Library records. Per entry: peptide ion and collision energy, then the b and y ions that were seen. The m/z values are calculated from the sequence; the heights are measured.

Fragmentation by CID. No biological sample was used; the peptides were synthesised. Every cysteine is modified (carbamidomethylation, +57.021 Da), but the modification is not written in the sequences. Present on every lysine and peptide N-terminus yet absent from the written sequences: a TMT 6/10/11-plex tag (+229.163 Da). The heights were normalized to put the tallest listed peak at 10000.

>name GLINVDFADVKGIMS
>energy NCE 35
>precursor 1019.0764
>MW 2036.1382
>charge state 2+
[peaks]
287.192;200 "b1"
400.276;1500 "b2"
513.360;1700 "b3"
627.403;3401 "b4"
726.471;1700 "b5"
764.454;2000 "y5"
815.982;5601 "b11(2+)"
819.442;200 "y13(2+)"
841.498;7900 "b6"
844.493;3401 "b12(2+)"
863.522;7002 "y6"
875.984;200 "y14(2+)"
901.035;10000 "b13(2+)"
966.555;9102 "b14(2+)"
978.549;1400 "y7"
988.567;1400 "b7"
1049.586;1100 "y8"
1059.604;1000 "b8"
1174.631;7002 "b9"
1196.655;5098 "y9"
1273.699;1000 "b10"
1311.682;2400 "y10"
1410.750;900 "y11"
1524.793;1600 "y12"
1637.877;700 "y13"
1750.961;100 "y14"
END

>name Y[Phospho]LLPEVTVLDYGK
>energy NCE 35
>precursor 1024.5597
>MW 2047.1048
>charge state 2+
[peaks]
376.276;2800 "y1"
433.297;1400 "y2"
462.274;100 "y6(2+)"
473.200;3301 "b1"
562.332;200 "y8(2+)"
586.284;4700 "b2"
596.361;6299 "y3"
675.379;200 "y10(2+)"
699.368;9399 "b3"
711.387;2700 "y4"
731.921;900 "y11(2+)"
788.463;100 "y12(2+)"
796.421;500 "b4"
824.472;3000 "y5"
923.540;2400 "y6"
925.463;3000 "b5"
1123.656;1899 "y8"
1125.579;600 "b7"
1224.648;500 "b8"
1252.699;400 "y9"
1337.732;1000 "b9"
1349.751;10000 "y10"
1452.759;3501 "b10"
1462.835;1600 "y11"
1575.920;1100 "y12"
1615.822;500 "b11"
1672.844;800 "b12"
END

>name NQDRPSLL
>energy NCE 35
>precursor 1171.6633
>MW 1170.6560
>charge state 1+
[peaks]
344.213;300 "b1"
429.271;100 "y4"
472.272;1300 "b2"
585.372;10000 "y5"
587.299;4900 "b3"
700.399;400 "y6"
743.400;3999 "b4"
828.457;500 "y7"
927.485;800 "b6"
1040.569;2900 "b7"
END

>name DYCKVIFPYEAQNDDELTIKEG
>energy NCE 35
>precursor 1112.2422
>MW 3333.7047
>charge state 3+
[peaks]
345.197;900 "b1"
508.260;300 "b2"
513.278;1500 "b4(2+)"
562.340;7500 "y3"
619.354;10000 "b6(2+)"
668.291;500 "b3"
675.424;2100 "y4"
681.851;200 "y10(2+)"
692.889;9302 "b7(2+)"
741.415;1000 "b8(2+)"
745.880;100 "y11(2+)"
776.472;4099 "y5"
781.399;200 "y12(2+)"
822.947;3000 "b9(2+)"
887.468;4299 "b10(2+)"
889.556;3201 "y6"
922.987;4299 "b11(2+)"
927.452;100 "y14(2+)"
975.978;1400 "y15(2+)"
987.016;2700 "b12(2+)"
1018.598;3899 "y7"
1025.549;1500 "b4"
1044.037;3000 "b13(2+)"
1049.513;1300 "y16(2+)"
1101.551;700 "b14(2+)"
1124.617;2500 "b5"
1133.625;3701 "y8"
1155.589;200 "y18(2+)"
1159.064;2900 "b15(2+)"
1223.585;3401 "b16(2+)"
1237.702;5898 "b6"
1248.652;2500 "y9"
1280.128;3101 "b17(2+)"
1330.651;1100 "b18(2+)"
1334.218;200 "y19(2+)"
1362.695;3899 "y10"
1384.770;8301 "b7"
1387.193;1400 "b19(2+)"
1414.233;400 "y20(2+)"
1490.754;1300 "y11"
1495.765;1899 "y21(2+)"
1561.791;3101 "y12"
1644.886;300 "b9"
1690.833;900 "y13"
1773.929;600 "b10"
1844.966;400 "b11"
1853.897;400 "y14"
1950.949;2400 "y15"
1973.024;200 "b12"
END

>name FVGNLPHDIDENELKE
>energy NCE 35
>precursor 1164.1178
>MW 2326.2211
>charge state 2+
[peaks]
377.239;1031 "b1"
476.307;1340 "b2"
505.318;1340 "y2"
533.328;1031 "b3"
555.301;103 "b8(2+)"
618.402;1753 "y3"
647.371;7837 "b4"
669.356;103 "b10(2+)"
733.878;1443 "b11(2+)"
735.867;309 "y10(2+)"
747.445;1031 "y4"
760.456;9482 "b5"
784.394;1031 "y11(2+)"
790.899;206 "b12(2+)"
855.420;515 "b13(2+)"
857.508;412 "b6"
861.488;1959 "y5"
897.957;928 "y13(2+)"
911.962;206 "b14(2+)"
926.468;3608 "y14(2+)"
976.002;1855 "y15(2+)"
990.531;6597 "y6"
994.567;1237 "b7"
1090.591;8970 "b15(2+)"
1105.557;2681 "y7"
1109.594;6802 "b8"
1218.641;6187 "y8"
1222.678;1340 "b9"
1333.668;2268 "y9"
1337.705;4021 "b10"
1466.748;619 "b11"
1470.727;825 "y10"
1567.780;10000 "y11"
1580.791;412 "b12"
1680.864;619 "y12"
1709.833;721 "b13"
1794.907;515 "y13"
1822.917;515 "b14"
1851.929;1031 "y14"
1950.997;309 "y15"
END